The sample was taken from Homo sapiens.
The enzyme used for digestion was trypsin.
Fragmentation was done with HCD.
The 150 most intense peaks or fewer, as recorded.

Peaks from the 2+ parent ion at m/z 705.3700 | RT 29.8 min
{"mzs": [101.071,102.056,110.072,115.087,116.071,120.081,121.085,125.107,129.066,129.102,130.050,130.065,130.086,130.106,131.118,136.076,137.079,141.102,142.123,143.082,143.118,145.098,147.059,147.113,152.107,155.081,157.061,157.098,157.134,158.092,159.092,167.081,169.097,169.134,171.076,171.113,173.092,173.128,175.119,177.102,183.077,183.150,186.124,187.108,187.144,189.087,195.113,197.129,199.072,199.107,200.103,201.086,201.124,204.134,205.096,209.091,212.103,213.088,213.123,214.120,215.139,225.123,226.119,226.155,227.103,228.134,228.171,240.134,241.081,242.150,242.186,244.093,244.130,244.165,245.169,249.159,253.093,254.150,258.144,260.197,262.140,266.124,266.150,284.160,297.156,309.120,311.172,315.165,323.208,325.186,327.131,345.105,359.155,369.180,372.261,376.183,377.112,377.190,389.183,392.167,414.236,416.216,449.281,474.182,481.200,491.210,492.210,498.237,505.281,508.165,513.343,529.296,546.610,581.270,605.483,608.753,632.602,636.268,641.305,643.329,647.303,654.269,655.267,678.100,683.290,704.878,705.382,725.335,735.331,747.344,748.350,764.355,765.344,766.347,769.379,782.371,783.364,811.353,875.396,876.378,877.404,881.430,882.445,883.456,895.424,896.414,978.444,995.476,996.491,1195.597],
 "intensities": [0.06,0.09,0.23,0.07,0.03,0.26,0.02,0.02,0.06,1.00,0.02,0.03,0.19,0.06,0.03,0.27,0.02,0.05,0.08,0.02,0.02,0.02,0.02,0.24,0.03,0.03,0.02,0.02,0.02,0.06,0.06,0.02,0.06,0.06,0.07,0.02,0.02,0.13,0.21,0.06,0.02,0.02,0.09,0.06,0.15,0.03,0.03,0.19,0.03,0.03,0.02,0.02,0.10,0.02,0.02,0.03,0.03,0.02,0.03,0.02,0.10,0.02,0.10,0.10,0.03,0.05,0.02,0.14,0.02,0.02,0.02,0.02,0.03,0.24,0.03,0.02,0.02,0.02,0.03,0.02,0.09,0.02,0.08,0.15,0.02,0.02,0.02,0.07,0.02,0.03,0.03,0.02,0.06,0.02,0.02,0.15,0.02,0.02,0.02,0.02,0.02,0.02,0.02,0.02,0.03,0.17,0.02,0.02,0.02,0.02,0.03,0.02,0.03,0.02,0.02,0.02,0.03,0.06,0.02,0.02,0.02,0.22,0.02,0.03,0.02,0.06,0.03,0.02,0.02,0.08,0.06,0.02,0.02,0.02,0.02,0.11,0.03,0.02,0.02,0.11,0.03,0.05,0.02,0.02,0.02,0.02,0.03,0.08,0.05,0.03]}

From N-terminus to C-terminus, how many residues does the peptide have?
The peptide has 12 residues.

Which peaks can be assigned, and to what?
147.11: y_1
262.14: y_2
376.18: y_3
491.21: y_4
654.27: y_5
782.37: y_6
881.43: y_7
995.48: y_8
498.24: y_8++
1195.60: y_10
215.14: b_2
529.30: b_5
129.10: y_1-H2O
130.09: y_1-NH3
244.13: y_2-H2O
359.16: y_3-NH3
474.18: y_4-NH3
636.27: y_5-H2O
764.36: y_6-H2O
765.34: y_6-NH3
978.44: y_8-NH3
197.13: b_2-H2O
284.16: b_3-H2O
187.14: a_2
297.16: SLN-H2O internal
315.17: SLN internal
345.11: N[Deamidated]ND internal
414.24: SLNV internal
416.22: TSLN internal
505.28: NVKY internal
508.17: YN[Deamidated]ND internal
136.08: Y immonium
137.08: Y immonium isotope
377.19: y_3 isotope
492.21: y_4 isotope
655.27: y_5 isotope

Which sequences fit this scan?
LTSLNVKYN[Deamidated]NDK, 98%

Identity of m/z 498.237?
The ion observed at m/z 498.237 is y_8++. It represents the last 8 residues (NVKYNNDK), charge 2+.

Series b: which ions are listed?
b2 and b5.